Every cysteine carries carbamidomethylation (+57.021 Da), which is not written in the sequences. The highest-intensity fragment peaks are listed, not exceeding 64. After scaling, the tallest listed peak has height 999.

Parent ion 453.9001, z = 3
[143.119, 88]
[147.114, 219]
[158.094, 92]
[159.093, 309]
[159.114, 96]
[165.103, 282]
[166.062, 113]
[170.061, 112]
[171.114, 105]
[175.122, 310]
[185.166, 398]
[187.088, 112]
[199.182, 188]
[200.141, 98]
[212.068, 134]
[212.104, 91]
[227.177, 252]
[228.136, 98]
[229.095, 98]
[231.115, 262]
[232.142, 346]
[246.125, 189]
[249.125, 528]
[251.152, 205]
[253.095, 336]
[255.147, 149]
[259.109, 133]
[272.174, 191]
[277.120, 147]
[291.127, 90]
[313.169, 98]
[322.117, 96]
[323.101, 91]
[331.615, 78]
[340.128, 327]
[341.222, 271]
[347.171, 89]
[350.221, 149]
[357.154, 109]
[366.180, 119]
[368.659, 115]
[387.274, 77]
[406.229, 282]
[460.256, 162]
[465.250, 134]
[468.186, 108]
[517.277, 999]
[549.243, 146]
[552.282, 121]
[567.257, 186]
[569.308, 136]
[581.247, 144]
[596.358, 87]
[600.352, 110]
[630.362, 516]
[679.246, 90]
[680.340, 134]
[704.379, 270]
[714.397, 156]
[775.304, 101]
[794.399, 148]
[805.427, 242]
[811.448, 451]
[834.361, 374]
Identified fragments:
158.09: y1-NH3
159.09: imm(W)
175.12: y1
255.15: y2-NH3
259.11: b2-NH3
272.17: y2
406.23: y7++
549.24: b4
600.35: y5
714.40: y6
811.45: y7
Assignment: FQSWPNAEKPR, high, 99%
Modified residues: none | Calculated mass: 1358.6731 Da | Protein: Rho GTPase-activating protein 1 (A0A8R2LUN2) | Residues: 400-410 | Taxon: Bombyx mori | Neutral mass: 1358.678 Da | Order not shown by the fragments: F1-W4, A7-K9

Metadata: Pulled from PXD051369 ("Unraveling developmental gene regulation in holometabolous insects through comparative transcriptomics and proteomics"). The biological material was derived from Bombyx mori. The digestion used trypsin. Recorded with HCD fragmentation (instrument: Orbitrap Exploris 480).